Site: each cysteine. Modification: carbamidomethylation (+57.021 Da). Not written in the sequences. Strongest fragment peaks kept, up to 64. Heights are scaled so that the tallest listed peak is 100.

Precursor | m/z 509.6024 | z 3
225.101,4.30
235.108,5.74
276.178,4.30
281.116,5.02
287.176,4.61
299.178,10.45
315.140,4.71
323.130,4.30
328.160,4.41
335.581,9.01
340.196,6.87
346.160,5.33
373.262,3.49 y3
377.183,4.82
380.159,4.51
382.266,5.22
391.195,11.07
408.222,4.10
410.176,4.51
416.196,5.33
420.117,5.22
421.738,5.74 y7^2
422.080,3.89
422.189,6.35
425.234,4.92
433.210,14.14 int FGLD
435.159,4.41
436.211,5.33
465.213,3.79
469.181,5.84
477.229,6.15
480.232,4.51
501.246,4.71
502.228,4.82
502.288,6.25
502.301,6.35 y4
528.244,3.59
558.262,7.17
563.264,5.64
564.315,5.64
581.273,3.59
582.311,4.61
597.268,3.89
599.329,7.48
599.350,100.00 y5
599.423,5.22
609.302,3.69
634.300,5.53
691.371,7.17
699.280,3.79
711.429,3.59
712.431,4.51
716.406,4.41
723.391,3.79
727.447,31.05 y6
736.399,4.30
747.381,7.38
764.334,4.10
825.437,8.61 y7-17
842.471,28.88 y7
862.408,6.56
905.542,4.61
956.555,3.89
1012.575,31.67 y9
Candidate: FGYFGLDKPEVVR
Conf.: near certain
Modified residues: none | Calculated mass: 1525.7929 Da | Precursor error: -4.9 ppm | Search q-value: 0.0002 | Precursor neutral mass: 1525.785 Da | Order not shown by the fragments: F1-F4, G5-L6, V11-R13

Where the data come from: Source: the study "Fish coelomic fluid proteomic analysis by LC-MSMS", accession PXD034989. The protein sample was treated with trypsin for digestion. MS used: timsTOF Pro.